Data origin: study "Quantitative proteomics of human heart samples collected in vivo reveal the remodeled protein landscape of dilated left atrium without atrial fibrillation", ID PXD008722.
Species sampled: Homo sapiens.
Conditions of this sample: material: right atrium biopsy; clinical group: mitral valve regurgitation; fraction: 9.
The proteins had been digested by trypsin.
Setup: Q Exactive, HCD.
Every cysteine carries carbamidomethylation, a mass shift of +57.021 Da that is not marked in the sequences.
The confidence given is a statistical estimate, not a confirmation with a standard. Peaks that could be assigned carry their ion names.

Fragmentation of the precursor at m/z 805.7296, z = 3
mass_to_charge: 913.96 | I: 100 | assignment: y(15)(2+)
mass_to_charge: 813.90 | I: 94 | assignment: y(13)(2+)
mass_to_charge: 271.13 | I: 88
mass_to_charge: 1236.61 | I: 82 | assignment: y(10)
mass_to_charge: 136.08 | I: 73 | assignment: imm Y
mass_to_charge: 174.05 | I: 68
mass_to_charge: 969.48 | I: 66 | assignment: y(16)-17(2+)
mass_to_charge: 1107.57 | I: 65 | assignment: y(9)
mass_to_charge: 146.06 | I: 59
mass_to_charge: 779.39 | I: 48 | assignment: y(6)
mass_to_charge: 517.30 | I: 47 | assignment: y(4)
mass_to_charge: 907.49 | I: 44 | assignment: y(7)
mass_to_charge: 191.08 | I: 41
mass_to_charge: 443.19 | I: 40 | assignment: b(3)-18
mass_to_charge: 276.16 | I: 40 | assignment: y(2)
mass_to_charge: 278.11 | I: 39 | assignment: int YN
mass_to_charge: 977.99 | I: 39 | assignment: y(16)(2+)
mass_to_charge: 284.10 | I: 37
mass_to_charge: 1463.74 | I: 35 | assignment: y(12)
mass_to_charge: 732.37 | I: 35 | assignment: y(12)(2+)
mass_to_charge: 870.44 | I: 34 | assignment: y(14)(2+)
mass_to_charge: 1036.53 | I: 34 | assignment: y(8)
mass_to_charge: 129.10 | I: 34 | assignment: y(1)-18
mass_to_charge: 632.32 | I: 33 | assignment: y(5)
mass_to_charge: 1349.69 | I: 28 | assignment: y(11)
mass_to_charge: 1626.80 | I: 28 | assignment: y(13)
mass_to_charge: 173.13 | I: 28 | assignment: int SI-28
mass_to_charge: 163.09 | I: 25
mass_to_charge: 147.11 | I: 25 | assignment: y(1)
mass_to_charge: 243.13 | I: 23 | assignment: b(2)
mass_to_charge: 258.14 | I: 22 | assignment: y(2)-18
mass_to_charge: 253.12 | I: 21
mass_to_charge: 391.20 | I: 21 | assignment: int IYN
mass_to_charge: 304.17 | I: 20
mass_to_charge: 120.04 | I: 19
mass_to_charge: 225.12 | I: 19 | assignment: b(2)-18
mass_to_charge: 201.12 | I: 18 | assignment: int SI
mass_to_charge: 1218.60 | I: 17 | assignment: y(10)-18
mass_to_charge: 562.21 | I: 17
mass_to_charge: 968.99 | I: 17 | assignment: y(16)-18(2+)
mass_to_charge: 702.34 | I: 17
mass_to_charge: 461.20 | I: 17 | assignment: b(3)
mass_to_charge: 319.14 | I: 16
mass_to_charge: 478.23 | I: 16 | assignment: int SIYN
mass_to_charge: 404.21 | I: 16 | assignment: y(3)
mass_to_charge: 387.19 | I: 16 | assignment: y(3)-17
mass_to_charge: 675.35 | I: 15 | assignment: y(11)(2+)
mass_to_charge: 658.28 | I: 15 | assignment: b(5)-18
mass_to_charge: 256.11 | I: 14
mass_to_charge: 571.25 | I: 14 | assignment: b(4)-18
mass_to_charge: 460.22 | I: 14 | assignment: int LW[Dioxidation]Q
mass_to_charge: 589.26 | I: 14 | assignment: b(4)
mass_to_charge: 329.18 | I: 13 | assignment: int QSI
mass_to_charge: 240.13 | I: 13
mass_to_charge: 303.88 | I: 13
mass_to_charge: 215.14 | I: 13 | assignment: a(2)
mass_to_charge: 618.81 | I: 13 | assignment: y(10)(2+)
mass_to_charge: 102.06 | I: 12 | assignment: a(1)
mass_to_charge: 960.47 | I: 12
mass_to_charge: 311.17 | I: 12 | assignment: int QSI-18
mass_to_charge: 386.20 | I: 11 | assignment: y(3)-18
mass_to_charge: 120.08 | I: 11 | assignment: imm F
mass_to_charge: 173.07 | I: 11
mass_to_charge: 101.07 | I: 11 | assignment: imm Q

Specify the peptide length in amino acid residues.
Residue count: 19.

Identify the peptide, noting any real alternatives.
ELW[Dioxidation]QSIYNLEAEKFDLQEK - 90%

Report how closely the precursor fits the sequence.
That is an error of +1.2 ppm, since the calculated m/z is 805.7287.